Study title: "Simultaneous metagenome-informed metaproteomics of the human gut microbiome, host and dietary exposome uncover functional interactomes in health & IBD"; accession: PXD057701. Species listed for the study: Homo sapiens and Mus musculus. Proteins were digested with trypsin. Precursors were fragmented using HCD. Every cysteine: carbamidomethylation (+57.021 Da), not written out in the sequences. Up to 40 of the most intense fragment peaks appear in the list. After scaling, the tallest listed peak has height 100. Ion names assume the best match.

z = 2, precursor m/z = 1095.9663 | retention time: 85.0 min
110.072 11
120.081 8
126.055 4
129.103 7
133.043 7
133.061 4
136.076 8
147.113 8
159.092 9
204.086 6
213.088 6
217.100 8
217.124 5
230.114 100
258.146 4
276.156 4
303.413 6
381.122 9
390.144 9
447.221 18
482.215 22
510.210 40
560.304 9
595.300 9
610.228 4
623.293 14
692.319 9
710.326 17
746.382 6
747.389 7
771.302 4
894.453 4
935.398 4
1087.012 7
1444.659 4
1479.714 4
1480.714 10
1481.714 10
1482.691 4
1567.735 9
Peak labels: 120.081: Imm-F | 133.043: Imm-C(cam) | 133.061: y1 | 136.076: Imm-Y | 213.088: y2-NH3 | 230.114: y2 | 381.122: internal YGC | 390.144: y3 | 610.228: y5 | 771.302: b7-NH3 | 935.398: b8
Candidate: QCEELGAFTESMVVYGCPN (probable, 90%)
Modified residues: only the fixed ones | Molecular formula: C92H139N23O33S3 | Theoretical neutral mass: 2189.9068 Da | Precursor error: +5.1 ppm | Matched intensity: 37% | Bond coverage: 5 of 18 | Source protein: Complement C3 (C3, P01027) | Position in protein: 1645-1663 | Species: Mus musculus | Order not fixed by the main ion series: Q1-F8, T9-V14, Y15-G16